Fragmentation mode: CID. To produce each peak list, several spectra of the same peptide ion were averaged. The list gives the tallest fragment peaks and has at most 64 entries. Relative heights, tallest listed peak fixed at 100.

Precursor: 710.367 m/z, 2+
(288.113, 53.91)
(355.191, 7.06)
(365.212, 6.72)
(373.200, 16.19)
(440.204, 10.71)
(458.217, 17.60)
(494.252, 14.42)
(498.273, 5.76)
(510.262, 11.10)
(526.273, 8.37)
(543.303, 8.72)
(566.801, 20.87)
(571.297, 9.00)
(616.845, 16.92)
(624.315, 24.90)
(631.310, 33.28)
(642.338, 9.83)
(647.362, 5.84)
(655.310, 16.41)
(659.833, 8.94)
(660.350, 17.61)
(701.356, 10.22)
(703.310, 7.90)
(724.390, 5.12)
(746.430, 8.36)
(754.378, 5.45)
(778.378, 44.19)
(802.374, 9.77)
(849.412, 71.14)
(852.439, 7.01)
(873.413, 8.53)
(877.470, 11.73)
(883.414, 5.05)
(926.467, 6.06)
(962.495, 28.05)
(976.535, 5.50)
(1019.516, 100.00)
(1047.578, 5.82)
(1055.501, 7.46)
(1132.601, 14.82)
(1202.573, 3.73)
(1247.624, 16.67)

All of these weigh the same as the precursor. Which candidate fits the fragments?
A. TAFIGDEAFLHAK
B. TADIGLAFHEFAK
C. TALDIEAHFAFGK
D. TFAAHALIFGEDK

Final answer: B, TADIGLAFHEFAK. Matches among the b and y ions: 5 for A, 20 for B, 5 for C and 1 for D.

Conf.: secure, 99%
Peak labels: 288.113 -> b3, 365.212 -> y3, 440.204 -> b5-H2O, 458.217 -> b5, 494.252 -> y4, 510.262 -> y9++, 543.303 -> a6, 566.801 -> y10++, 571.297 -> b6, 624.315 -> y11++, 631.310 -> y5, 642.338 -> b7, 659.833 -> y12++, 701.356 -> parent-H2O++, 778.378 -> y6, 849.412 -> y7, 926.467 -> b9, 962.495 -> y8, 1019.516 -> y9, 1055.501 -> b10, 1132.601 -> y10, 1202.573 -> b11, 1247.624 -> y11